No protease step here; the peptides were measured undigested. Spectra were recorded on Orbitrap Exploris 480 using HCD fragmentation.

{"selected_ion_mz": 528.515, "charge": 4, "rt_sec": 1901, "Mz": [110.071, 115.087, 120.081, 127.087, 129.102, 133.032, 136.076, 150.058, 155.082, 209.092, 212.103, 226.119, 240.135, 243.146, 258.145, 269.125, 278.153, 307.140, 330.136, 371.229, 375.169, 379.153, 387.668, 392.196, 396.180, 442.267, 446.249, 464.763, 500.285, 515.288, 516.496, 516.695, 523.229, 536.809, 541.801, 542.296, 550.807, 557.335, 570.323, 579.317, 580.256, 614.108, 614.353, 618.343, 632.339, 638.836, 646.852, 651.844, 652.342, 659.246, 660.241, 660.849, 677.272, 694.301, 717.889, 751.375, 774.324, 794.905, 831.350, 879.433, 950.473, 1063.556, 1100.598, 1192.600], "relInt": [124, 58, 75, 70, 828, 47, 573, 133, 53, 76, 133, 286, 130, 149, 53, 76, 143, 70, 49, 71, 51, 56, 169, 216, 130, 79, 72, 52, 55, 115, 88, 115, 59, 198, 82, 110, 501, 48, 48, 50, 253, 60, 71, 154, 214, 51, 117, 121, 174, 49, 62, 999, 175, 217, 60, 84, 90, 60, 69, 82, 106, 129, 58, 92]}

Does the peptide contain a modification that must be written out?
No, none.

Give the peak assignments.
y1 at 150.058, y2 at 278.153, y3 at 392.196, y5 at 580.256, y6 at 694.301, y7(2+) at 396.180, b2 at 258.145, b3 at 371.229, b4 at 442.267, b5 at 570.323, b8(2+) at 464.763, b9(2+) at 515.288, b10 at 1100.598, b10(2+) at 550.807, b11(2+) at 632.339, b12(2+) at 660.849, b15(2+) at 794.905, y3-NH3 at 375.169, y6-NH3 at 677.272, y7-NH3 at 774.324, y7-NH3(2+) at 387.668, y8-NH3 at 831.350, b2-H2O at 240.135, b10-H2O(2+) at 541.801, b10-NH3(2+) at 542.296, b12-H2O(2+) at 651.844, b12-NH3(2+) at 652.342, internal-GP-CO at 127.087, internal-GP at 155.082, internal-PN at 212.103, internal-NK at 243.146, internal-GPN at 269.125, immonium Y at 136.076

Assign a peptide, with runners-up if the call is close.
KELAQTTRTAYGPNGMNKM
Confidence: confident, 99%
Other contenders: -

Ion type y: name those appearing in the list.
y1, y2, y3, y5, y6 and y7.